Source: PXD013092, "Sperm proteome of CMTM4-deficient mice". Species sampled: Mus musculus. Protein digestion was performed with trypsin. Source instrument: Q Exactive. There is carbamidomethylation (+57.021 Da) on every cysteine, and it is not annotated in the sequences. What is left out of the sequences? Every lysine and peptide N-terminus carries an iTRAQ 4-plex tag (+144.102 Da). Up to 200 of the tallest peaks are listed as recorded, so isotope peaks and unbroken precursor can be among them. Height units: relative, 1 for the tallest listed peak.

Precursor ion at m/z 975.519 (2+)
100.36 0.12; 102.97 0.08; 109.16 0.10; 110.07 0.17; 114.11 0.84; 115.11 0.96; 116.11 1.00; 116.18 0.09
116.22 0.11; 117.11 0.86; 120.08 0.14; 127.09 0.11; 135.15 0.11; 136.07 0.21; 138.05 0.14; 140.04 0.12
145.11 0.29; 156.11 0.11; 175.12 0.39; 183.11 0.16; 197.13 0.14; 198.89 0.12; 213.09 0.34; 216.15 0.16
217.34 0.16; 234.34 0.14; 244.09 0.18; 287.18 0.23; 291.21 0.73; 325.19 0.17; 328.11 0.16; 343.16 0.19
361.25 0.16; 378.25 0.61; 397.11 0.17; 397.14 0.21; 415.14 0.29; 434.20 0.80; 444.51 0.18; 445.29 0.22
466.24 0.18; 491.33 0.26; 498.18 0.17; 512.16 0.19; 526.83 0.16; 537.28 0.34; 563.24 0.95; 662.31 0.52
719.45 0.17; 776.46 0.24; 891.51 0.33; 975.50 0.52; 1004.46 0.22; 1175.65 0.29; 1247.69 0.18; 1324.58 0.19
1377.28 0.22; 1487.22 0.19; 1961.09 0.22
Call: SSDEVVNEVAGDILSK - 99%
Chemical formula: C77[13C]6H140N20[15N]2O31
Calculated mass: 1949.0197 Da
Explained intensity: 51%
Backbone bonds with an ion: 8 of 15
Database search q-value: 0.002
Order taken from the database: S1-D3, V6-E8, V9-A10, G11-I13
Interpreted peaks: {"114.11": "reporter ion", "115.11": "reporter ion", "116.11": "reporter ion", "117.11": "reporter ion", "145.11": "whole tag", "244.09": "int. AGD", "291.21": "y1", "343.16": "int. VNE", "378.25": "y2", "434.20": "b3", "491.33": "y3", "563.24": "b4", "662.31": "b5", "776.46": "y6", "1004.46": "b8"}